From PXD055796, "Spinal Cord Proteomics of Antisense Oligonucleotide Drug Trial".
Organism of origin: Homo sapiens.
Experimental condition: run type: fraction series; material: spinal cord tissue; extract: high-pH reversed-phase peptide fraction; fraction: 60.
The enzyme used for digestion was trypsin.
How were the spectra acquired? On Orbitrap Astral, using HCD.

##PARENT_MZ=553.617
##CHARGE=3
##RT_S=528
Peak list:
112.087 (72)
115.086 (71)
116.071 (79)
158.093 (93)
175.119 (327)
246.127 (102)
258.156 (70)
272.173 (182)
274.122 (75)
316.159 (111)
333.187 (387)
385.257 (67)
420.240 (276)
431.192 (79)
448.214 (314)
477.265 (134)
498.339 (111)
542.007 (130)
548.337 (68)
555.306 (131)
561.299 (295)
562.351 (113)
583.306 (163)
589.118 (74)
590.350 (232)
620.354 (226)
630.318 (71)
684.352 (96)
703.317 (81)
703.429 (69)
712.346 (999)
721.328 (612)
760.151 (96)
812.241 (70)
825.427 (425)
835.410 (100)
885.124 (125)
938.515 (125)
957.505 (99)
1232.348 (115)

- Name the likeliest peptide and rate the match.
  (tmtpro)-DYELLC(cam)LDGTR, probability 0.99

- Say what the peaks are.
  m/z 112.09: Imm-R-NH3
m/z 158.09: y1-NH3
m/z 175.12: y1
m/z 246.13: LC(cam)-CO internal
m/z 258.16: y2-H2O
m/z 274.12: LC(cam) internal
m/z 316.16: y3-NH3
m/z 333.19: y3
m/z 420.24: b1
m/z 431.19: y4-NH3
m/z 448.21: y4
m/z 555.31: a2
m/z 561.30: y5
m/z 583.31: b2
m/z 684.35: a3
m/z 703.32: y6-H2O
m/z 712.35: b3
m/z 721.33: y6
m/z 825.43: b4
m/z 938.52: b5

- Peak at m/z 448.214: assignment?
  The ion at m/z 448.214 is y4, corresponding to the last 4 residues (DGTR), charge 1+.

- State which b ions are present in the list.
  b1, b2, b3, b4 and b5.

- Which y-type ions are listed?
  y1, y3, y4, y5 and y6.

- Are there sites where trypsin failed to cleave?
  There are none.